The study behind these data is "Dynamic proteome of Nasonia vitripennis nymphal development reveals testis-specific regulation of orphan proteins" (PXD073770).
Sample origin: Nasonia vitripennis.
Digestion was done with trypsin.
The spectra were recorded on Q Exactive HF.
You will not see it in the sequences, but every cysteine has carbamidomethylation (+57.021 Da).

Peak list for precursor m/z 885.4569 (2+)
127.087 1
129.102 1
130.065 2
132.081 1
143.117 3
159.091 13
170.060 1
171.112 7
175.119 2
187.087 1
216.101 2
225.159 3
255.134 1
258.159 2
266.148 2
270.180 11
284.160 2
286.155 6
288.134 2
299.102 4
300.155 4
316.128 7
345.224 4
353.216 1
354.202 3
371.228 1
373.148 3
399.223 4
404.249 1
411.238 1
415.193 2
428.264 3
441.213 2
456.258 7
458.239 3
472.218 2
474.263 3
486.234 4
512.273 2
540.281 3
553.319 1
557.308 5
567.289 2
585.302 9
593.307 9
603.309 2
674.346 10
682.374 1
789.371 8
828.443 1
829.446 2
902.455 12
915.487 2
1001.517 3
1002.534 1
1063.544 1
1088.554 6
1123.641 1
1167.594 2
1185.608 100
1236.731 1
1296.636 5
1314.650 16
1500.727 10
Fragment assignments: 175.119 y1 +R, 345.224 y3 +GI, 474.263 y4 +E, 603.309 y5 +E, 674.346 y6 +A, 789.371 y7 +D, 902.455 y8 +L, 1001.517 y9 +V, 1088.554 y10 +S, 1185.608 y11 +P, 593.307 y11²⁺, 1314.650 y12 +E, 1500.727 y13 +W, 171.112 b2 +GL, 270.180 b3 +V, 456.258 b4 +W, 585.302 b5 +E, 1167.594 b11, 1296.636 b12 +E, 567.289 b5-H2O, 143.117 a2, 428.264 a4, 557.308 a5, 258.159 internal-VW-CO, 266.148 internal-PSV-H2O, 284.160 internal-PSV, 286.155 internal-VW, 288.134 internal-WE-CO, 300.155 internal-LDA, 316.128 internal-WE, 399.223 internal-VLDA, 415.193 internal-VWE, 512.273 internal-PSVLD, 159.091 imm W
Sequence: GLVWEPSVLDAEEGIR
Posterior probability: 99%
Mods: none | Mass error: -0.2 ppm | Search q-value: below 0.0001 | Measured neutral mass: 1768.899 Da | Residues the ladder does not order: G1-L2, G14-I15